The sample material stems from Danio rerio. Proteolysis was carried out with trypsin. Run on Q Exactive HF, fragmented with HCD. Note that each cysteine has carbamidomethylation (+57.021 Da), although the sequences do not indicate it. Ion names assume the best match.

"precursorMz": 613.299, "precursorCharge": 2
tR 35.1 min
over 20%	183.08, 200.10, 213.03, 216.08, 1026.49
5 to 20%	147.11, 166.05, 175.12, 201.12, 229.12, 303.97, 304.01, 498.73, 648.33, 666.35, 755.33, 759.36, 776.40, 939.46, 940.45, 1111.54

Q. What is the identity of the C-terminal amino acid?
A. Lysine, written K.

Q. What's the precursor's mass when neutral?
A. Take the m/z, subtract 1.00728, multiply what remains by 2, and you get 1224.583 Da.

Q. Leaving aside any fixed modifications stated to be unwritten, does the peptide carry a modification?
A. No.

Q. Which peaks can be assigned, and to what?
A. 147.11: y1 +K, 648.33: y5, 776.40: y6 +Q, 939.46: y7 +Y, 1026.49: y8 +S, 200.10: b2 +AQ, 183.08: b2-17

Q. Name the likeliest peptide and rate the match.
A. AQSYQEMQIK
Confidence: almost certain, 99%

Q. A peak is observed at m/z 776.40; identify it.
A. At m/z 776.40 the ion is y6, which denotes the last 6 residues (QEMQIK), charge 1+.

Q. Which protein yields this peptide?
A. Kinectin 1 (ktn1, E7F049), residues 442 to 451.

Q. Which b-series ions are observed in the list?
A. b2.

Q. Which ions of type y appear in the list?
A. y1, y5, y6, y7 and y8.